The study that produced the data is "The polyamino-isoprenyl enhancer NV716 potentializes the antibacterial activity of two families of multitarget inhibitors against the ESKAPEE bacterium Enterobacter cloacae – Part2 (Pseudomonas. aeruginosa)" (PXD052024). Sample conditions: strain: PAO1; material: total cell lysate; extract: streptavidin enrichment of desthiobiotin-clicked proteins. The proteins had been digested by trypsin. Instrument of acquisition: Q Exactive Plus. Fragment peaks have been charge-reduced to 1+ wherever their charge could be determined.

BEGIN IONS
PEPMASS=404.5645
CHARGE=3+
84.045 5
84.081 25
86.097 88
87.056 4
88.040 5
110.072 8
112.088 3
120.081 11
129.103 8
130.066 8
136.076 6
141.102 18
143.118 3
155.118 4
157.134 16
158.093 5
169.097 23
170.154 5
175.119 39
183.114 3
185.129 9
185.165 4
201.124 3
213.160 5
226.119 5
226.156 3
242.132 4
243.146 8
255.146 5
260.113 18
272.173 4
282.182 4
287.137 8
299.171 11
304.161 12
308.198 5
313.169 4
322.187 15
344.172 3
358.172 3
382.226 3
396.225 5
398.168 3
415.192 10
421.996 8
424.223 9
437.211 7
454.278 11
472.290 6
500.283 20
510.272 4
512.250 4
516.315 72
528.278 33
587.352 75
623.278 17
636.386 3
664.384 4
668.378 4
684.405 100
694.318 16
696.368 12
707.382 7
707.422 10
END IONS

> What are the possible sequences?
NKDGIPAIVER
Match confidence: 0.99

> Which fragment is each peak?
immonium E-H2O 84.045, immonium K-NH3 84.081, immonium L/I 86.097, a1+ 87.056, immonium D 88.040, immonium R-NH3 112.088, internal PA-CO 141.102, internal AI-CO 157.134, y1-NH3+ 158.093, internal PA 169.097, y1+ 175.119, internal AI 185.129, internal IV-CO 185.165, internal IV 213.160, b2-NH3+ 226.119, b2+ 243.146, internal IPA 282.182, y2-NH3+ 287.137, y2+ 304.161, b6++ 313.169, b3+ 358.172, b8-H2O++ 396.225, b4-NH3+ 398.168, b4+ 415.192, a5+ 500.283, b5-H2O+ 510.272, y4+ 516.315, b5+ 528.278, y5+ 587.352, a7+ 668.378, y6+ 684.405, b7+ 696.368

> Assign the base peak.
The ion at m/z 684.405 is y6+, corresponding to the last 6 residues (PAIVER), charge 1+.